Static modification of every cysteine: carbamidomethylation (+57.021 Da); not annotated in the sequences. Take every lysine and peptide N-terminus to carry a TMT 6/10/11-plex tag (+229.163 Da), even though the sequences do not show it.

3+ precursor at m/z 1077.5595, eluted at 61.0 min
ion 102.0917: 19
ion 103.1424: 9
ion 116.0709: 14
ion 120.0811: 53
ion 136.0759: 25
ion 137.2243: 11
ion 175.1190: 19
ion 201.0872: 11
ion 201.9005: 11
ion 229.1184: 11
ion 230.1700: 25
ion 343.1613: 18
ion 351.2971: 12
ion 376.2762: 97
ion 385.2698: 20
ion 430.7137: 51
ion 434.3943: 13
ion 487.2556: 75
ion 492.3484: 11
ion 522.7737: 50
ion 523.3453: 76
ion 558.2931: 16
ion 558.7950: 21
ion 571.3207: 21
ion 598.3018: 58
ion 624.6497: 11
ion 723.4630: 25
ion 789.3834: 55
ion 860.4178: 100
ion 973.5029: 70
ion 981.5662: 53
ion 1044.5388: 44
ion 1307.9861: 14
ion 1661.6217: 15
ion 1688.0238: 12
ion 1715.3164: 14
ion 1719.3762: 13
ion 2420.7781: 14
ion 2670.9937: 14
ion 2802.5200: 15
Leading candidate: EETAEALAAGVDIAEFSVGGM[+15.9949]DVSLFK
Probability correct: 0.90
Mods: oxidation on M21
Precursor mass error: +3.0 ppm
Intensity explained: 48%
Bonds covered: 7 of 26
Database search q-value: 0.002
Protein match: UDP-glucose:glycoprotein glucosyltransferase 1 (Uggt1, Q6P5E4)
Position in protein: 836-862
Taxon: Mus musculus
Identified fragments: b6 at 860.4178, y1 at 376.2762, y2 at 523.3453, b7 at 973.5029, b5 at 789.3834, imm F at 120.0811, b8 at 1044.5388, cleaved tag at 230.1700, y4 at 723.4630, internal AGVD at 343.1613, internal DI at 229.1184, internal AE at 201.0872

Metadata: Source organism: Mus musculus. The sample: strain: C57BL/6 background; material: tibialis anterior muscle; health: mixed: healthy and Duchenne muscular dystrophy models; time: 16 weeks of age; multiplexed genotypes: wild type, mdx, mdx52 (3 mice each); fraction: IEF fraction 01. The peptides come from proteins digested with trypsin. The peptide ions were fragmented by HCD; the mass spectrometer was Q Exactive.